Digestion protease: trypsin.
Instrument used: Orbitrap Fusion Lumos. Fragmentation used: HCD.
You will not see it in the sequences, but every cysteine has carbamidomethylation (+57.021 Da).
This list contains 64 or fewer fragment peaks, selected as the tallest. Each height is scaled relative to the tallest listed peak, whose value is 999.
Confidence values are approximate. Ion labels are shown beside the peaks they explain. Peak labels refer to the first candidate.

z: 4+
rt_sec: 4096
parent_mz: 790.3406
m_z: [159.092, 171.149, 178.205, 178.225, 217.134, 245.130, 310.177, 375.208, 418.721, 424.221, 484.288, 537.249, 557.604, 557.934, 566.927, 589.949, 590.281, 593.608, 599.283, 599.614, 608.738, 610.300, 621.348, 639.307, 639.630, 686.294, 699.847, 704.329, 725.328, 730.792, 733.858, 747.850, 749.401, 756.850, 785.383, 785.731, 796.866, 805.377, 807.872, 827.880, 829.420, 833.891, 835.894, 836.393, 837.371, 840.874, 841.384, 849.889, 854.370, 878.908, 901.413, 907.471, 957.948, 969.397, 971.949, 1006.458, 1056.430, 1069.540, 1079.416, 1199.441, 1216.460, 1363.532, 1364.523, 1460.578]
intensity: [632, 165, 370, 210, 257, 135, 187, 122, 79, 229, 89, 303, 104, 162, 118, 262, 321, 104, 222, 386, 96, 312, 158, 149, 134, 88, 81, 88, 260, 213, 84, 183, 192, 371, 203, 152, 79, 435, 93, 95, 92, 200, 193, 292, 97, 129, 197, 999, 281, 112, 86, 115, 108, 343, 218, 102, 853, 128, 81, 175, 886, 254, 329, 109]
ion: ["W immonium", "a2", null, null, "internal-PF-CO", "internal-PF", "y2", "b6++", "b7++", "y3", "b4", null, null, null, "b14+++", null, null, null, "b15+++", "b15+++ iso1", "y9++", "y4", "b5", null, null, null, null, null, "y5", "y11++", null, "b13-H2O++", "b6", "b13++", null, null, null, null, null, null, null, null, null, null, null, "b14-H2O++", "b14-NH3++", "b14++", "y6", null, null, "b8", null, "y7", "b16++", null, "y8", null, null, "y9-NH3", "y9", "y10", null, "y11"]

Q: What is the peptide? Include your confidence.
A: VVERHQSACKDSDWPFCSDEDWNYK, 99%

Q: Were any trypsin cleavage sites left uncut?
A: The sequence shows 2: after R4 and K10.